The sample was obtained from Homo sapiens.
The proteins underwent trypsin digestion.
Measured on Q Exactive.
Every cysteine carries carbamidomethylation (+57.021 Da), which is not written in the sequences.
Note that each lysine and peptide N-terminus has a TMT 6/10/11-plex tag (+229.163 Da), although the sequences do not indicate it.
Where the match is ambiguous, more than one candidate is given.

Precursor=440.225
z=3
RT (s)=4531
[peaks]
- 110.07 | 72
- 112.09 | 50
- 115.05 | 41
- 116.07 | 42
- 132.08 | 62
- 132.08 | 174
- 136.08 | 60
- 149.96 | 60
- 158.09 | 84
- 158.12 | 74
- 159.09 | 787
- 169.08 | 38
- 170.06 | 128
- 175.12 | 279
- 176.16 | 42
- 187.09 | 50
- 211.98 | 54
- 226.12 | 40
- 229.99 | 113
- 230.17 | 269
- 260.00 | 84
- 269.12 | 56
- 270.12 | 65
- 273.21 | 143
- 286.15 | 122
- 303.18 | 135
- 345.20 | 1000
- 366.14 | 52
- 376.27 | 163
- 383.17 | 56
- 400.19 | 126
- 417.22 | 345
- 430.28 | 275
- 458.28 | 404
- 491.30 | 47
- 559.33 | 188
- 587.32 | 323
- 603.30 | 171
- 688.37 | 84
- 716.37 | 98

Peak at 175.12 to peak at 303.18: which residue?
The peaks are 128.06 apart, matching glutamine (Q) with residue mass 128.06.

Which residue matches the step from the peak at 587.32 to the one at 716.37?
That is a gap of 129.05, so it matches glutamate (E) (residue mass 129.04).

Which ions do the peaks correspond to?
imm R-NH3 at 112.09, y1-NH3 at 158.09, imm W at 159.09, y1 at 175.12, whole tag at 230.17, y2-NH3 at 286.15, y2 at 303.18, b1 at 345.20, y3-NH3 at 400.19, y3 at 417.22, a2 at 430.28, b2 at 458.28, a3 at 559.33, b3 at 587.32, y4 at 603.30, a4 at 688.37, b4 at 716.37

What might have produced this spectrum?
DLEEWNQR
Estimated confidence: 0.99

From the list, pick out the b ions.
b1, b2, b3 and b4.

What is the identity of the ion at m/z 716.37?
At m/z 716.37 the ion is b4, which denotes the first 4 residues (DLEE), charge 1+.

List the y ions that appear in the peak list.
y1, y2, y3 and y4.

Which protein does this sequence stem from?
Clathrin light chain B (CLTB, P09497), residues 135 to 142.